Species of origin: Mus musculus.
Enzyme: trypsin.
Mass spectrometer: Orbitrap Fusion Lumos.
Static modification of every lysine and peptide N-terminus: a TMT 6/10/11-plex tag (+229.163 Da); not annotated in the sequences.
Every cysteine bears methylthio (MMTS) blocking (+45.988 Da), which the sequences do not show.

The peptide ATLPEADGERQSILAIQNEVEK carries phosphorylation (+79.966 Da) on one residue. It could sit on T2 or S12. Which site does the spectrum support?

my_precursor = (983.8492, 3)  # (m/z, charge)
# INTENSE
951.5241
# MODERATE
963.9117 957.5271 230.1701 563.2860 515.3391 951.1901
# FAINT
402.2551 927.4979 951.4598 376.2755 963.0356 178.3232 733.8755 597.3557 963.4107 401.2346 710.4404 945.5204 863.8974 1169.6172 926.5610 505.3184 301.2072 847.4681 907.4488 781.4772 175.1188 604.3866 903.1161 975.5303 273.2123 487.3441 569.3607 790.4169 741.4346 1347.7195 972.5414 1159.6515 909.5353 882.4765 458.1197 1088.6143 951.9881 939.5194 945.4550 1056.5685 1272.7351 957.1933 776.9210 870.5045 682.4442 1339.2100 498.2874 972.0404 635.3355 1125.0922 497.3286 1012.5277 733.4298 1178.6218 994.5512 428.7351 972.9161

The signal assigned to b2 at 402.2551, b3 at 515.3391 and b7 at 927.4979 is compatible with S12 and not with T2. The site is S12: ATLPEADGERQS[+79.9663]ILAIQNEVEK.

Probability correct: 99%
Peak assignments: 230.1701 (tag ion), 273.2123 (a1), 301.2072 (b1), 376.2755 (y1), 402.2551 (b2), 487.3441 (a3), 497.3286 (b3-18), 505.3184 (y2), 515.3391 (b3), 604.3866 (y3), 635.3355 (b10^2+), 733.4298 (y4), 733.8755 (b12-98^2+), 741.4346 (b5), 790.4169 (b13-98^2+), 847.4681 (y5), 882.4765 (b15-98^2+), 927.4979 (b7), 951.1901 (p-98^3+), 957.5271 (y6-18), 963.0356 (y15-98^2+), 975.5303 (y6), 1088.6143 (y7), 1159.6515 (y8), 1272.7351 (y9)